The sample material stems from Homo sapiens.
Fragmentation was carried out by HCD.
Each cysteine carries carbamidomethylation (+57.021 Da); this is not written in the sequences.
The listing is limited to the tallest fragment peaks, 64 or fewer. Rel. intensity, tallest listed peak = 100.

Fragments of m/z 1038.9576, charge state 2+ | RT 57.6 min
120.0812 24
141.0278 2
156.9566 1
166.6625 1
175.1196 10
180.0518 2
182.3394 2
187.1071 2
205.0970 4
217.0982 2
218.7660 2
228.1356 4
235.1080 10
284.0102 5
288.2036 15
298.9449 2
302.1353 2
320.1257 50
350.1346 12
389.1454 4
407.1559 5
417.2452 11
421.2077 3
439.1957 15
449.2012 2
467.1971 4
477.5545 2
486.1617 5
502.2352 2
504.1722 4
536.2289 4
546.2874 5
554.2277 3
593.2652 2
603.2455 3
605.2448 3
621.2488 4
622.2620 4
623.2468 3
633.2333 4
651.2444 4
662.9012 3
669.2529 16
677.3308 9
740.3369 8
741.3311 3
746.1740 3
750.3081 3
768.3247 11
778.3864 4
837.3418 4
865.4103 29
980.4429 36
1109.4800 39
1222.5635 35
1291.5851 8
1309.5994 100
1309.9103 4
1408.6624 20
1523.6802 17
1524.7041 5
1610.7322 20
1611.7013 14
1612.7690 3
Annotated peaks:
175.1196 → y1
288.2036 → y2
417.2452 → y3
546.2874 → y4
677.3308 → y5
778.3864 → y6
865.4103 → y7
980.4429 → y8
1109.4800 → y9
1222.5635 → y10
1309.5994 → y11
1408.6624 → y12
1523.6802 → y13
1610.7322 → y14
205.0970 → b2
320.1257 → b3
467.1971 → b4
554.2277 → b5
669.2529 → b6
768.3247 → b7
1291.5851 → y11-H2O
651.2444 → b6-H2O
750.3081 → b7-H2O
837.3418 → b8-H2O
439.1957 → a4
187.1071 → int. VS
217.0982 → int. FS-H2O
235.1080 → int. FS
302.1353 → int. SDV
350.1346 → int. DFS
407.1559 → int. GDFS
449.2012 → int. FSDV
120.0812 → imm F
Suggested sequence: FGDFSDVSLEDSTMEEIR
Confidence in the match: very strong
Formula: C88H133N21O35S
Calculated monoisotopic mass: 2075.8994 Da
Source protein: Uncharacterized protein C19orf44 (C19orf44, Q9H6X5)
Position in protein: 15-32
Species: Homo sapiens
Order not fixed by the main ion series: F1-G2